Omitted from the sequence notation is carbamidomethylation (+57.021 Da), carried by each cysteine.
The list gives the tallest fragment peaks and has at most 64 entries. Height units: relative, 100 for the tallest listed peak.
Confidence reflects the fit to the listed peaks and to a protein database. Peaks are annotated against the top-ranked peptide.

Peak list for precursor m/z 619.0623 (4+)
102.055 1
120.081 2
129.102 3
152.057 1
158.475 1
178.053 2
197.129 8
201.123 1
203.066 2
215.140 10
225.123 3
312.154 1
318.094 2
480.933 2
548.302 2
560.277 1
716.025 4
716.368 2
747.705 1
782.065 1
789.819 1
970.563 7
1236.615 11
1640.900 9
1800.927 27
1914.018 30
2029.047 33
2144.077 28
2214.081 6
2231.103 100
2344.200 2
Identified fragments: 2231.103 (y19), 2029.047 (y17), 1914.018 (y16), 2144.077 (y18), 1800.927 (y15), 215.140 (a2), 1640.900 (y14), 197.129 (internal-PV), 970.563 (y8), 2214.081 (y19-NH3), 225.123 (b2-H2O), 318.094 (internal-SDD), 2344.200 (y20), 203.066 (internal-SD), 480.933 (y12+++), 102.055 (a1), 312.154 (b3-H2O), 782.065 (y20+++), 201.123 (internal-LS)
Putative peptide: ELSDDLCSLRANEVRPVLACR
Confidence in the match: probable, 90%
Chemical formula: C101H173N33O35S2 | Explained intensity: 90% | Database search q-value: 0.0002 | Protein: Exoribonuclease 2 (rnb, Q8X7D6) | Protein positions: 265-285 | Precursor neutral mass: 2472.220 Da | Residues the ladder does not order: S8-L9, R10-E13, V14-R21

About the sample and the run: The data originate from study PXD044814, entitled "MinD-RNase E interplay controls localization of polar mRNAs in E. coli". Source species: Escherichia coli. Experimental condition: strain: chi1488 (minicell-producing); material: minicells (cell poles); extract: anti-GFP pull-down of MS2-GFP-bound RNA, on-bead tryptic digest. The protease used was trypsin. Acquisition instrument: Q Exactive Plus. The peak lists were processed by MaxQuant, which moves fragments of known charge to their 1+ m/z.